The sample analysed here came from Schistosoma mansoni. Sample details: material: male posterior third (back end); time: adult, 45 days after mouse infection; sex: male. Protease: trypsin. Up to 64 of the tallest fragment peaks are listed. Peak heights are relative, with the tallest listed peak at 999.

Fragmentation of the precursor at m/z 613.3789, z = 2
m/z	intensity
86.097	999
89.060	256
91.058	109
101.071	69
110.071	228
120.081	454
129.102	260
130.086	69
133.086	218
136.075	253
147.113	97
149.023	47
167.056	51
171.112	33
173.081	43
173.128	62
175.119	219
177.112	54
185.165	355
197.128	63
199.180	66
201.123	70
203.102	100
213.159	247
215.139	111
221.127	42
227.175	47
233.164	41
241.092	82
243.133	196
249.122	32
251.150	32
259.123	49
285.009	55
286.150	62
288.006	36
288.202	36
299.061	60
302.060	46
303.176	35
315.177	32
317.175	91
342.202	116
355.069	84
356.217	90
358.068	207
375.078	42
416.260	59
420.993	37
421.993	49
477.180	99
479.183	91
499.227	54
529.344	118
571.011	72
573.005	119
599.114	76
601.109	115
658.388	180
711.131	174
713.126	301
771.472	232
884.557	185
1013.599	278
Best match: VLELLEILQR
Chance of being right: 99%
Alternative assignments: none
Modifications: none; Theoretical neutral mass: 1224.7442 Da; Mass error: -0.8 ppm; Share of listed intensity explained: 39%; Source protein: Lin-7-like proteins (C4QC83); Location: 14-23; Observed mass: 1224.743 Da; Order not shown by the fragments: V1-L2
Peak labels:
86.097	999	immonium L/I
89.060	256	n/a
91.058	109	n/a
101.071	69	immonium Q
110.071	228	n/a
120.081	454	n/a
129.102	260	n/a
130.086	69	n/a
133.086	218	n/a
136.075	253	n/a
147.113	97	n/a
149.023	47	n/a
167.056	51	n/a
171.112	33	n/a
173.081	43	n/a
173.128	62	n/a
175.119	219	y1
177.112	54	n/a
185.165	355	a2
197.128	63	n/a
199.180	66	n/a
201.123	70	n/a
203.102	100	n/a
213.159	247	b2
215.139	111	n/a
221.127	42	n/a
227.175	47	n/a
233.164	41	n/a
241.092	82	n/a
243.133	196	n/a
249.122	32	n/a
251.150	32	n/a
259.123	49	n/a
285.009	55	n/a
286.150	62	y2-NH3
288.006	36	n/a
288.202	36	n/a
299.061	60	n/a
302.060	46	n/a
303.176	35	y2
315.177	32	n/a
317.175	91	n/a
342.202	116	b3
355.069	84	n/a
356.217	90	int LEL
358.068	207	n/a
375.078	42	n/a
416.260	59	y3
420.993	37	n/a
421.993	49	n/a
477.180	99	n/a
479.183	91	n/a
499.227	54	n/a
529.344	118	y4
571.011	72	n/a
573.005	119	n/a
599.114	76	n/a
601.109	115	n/a
658.388	180	y5
711.131	174	n/a
713.126	301	n/a
771.472	232	y6
884.557	185	y7
1013.599	278	y8